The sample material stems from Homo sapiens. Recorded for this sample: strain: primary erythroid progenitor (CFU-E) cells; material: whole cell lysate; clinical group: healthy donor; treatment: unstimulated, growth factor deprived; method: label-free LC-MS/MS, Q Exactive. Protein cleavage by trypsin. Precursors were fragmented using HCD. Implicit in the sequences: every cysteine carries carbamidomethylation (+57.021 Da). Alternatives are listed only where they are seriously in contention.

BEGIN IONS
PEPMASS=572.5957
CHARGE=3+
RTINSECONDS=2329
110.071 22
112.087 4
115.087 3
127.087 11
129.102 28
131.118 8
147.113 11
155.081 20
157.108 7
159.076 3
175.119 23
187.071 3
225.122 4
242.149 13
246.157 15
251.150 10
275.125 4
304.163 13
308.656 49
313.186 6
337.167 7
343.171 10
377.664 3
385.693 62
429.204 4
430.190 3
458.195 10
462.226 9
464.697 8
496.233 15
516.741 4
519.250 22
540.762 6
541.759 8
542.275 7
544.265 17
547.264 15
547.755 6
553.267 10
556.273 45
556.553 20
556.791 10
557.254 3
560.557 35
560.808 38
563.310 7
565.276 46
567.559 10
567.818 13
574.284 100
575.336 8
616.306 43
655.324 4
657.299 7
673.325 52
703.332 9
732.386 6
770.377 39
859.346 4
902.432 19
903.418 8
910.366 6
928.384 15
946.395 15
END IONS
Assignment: GPHHLDN(deam)SSPGPGSEAR (99%)
Formula: C70H106N24O27
Calculated monoisotopic mass: 1714.7659 Da
Explained intensity: 44%
Cleavages seen: 12 of 16
From protein: Ataxin-2-like protein (ATXN2L, Q8WWM7)
Protein positions: 383-399
Observed mass: 1714.765 Da
Assignments:
175.12	y1
246.16	y2
462.23	y4
519.25	y5
616.31	y6
308.66	y6^2
673.33	y7
337.17	y7^2
770.38	y8
385.69	y8^2
155.08	b2
429.20	b4
542.28	b5
657.30	b6
430.19	b8^2
946.40	b9
157.11	y1-H2O
655.32	y7-H2O
377.66	b7-H2O^2
928.38	b9-H2O
464.70	b9-H2O^2
127.09	a2
251.15	int(HL)
275.13	int(HH)
110.07	Imm-H
112.09	Imm-R-NH3